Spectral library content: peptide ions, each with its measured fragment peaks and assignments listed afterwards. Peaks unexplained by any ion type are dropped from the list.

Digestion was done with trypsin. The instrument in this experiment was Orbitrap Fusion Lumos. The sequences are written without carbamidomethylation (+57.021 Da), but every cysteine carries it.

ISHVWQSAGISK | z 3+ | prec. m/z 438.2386
```text
101.071, Intensität 139 immonium Q;
110.071, Intensität 314 immonium H;
129.066, Intensität 44 int. AG;
129.102, Intensität 346 y1-H2O;
130.086, Intensität 165 y1-NH3;
131.081, Intensität 91 int. SA-CO;
143.118, Intensität 185 int. GI-CO;
147.113, Intensität 296 y1;
159.077, Intensität 60 int. SA;
159.091, Intensität 404 immonium W;
171.113, Intensität 79 int. GI;
173.128, Intensität 73 a2;
197.102, Intensität 56 int. SH-CO;
198.086, Intensität 29 int. QS-H2O;
201.123, Intensität 78 b2;
207.087, Intensität 30 int. SH-H2O;
209.138, Intensität 112 int. HV-CO;
216.097, Intensität 183 int. QS;
216.134, Intensität 260 y2-H2O;
225.098, Intensität 874 int. SH;
234.144, Intensität 1000 y2;
237.134, Intensität 149 int. HV;
286.155, Intensität 38 int. VW;
312.167, Intensität 71 b5++;
315.147, Intensität 38 int. WQ;
324.166, Intensität 662 int. SHV;
329.179, Intensität 106 int. SAGI;
338.181, Intensität 487 b3;
347.227, Intensität 126 y3;
404.249, Intensität 712 y4;
475.287, Intensität 390 y5;
510.243, Intensität 177 int. SHVW;
544.307, Intensität 93 y6-H2O;
548.285, Intensität 37 y10-NH3++;
562.318, Intensität 774 y6;
595.334, Intensität 354 a5;
600.315, Intensität 33 y11++;
605.318, Intensität 36 b5-H2O;
623.327, Intensität 256 b5;
672.361, Intensität 58 y7-H2O;
673.352, Intensität 353 y7-NH3;
690.381, Intensität 49 y7;
751.391, Intensität 45 b6;
859.420, Intensität 42 y8-NH3;
876.455, Intensität 55 y8;
949.455, Intensität 41 b9-NH3;
958.501, Intensität 140 y9-NH3;
975.528, Intensität 105 y9;
1182.600, Intensität 102 y11-NH3
```
Estimated confidence: 99%